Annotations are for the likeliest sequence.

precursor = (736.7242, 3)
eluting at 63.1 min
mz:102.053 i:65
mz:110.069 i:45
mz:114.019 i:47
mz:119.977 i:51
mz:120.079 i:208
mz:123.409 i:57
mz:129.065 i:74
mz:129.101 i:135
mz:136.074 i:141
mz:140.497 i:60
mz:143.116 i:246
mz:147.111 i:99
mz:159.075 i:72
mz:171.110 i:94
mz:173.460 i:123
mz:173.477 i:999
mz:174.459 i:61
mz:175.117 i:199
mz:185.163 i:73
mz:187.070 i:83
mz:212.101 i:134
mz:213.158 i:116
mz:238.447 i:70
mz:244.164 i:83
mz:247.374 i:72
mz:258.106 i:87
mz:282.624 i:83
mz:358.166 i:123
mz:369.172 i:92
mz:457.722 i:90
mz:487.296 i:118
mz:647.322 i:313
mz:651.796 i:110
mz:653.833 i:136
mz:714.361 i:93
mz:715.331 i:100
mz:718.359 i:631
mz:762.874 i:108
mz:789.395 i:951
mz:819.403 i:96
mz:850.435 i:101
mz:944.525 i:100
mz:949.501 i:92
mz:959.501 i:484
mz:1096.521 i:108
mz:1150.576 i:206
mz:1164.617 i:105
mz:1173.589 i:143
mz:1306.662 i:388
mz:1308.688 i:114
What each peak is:
789.395,y7
718.359,y6
959.501,y9
1306.662,b15
647.322,y5
143.116,GI-CO internal
1150.576,b13
175.117,y1
653.833,b15²⁺
487.296,y4
213.158,VL internal
762.874,y16²⁺
171.110,GI internal
949.501,b10
258.106,b3
187.070,GE internal
129.065,b2
185.163,VL-CO internal
159.075,AS internal
102.053,E immonium
110.069,H immonium
Hits:
1) AGETVLIHGASGGVGIAAC(+57.02)QIAR: high, 99%
Mods: carbamidomethylation on C19
Matched intensity: 55%
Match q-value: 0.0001
Neutral mass: 2207.151 Da

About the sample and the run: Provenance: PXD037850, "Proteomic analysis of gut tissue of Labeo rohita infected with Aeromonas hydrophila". The specimen is from Labeo rohita. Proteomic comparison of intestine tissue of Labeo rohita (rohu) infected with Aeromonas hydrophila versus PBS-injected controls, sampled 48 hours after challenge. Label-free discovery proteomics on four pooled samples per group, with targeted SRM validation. Sample conditions: material: intestine tissue; treatment: vehicle (PBS injection); time: 48 hours post infection. Protein digestion was performed with trypsin. Measured on Orbitrap Fusion (HCD).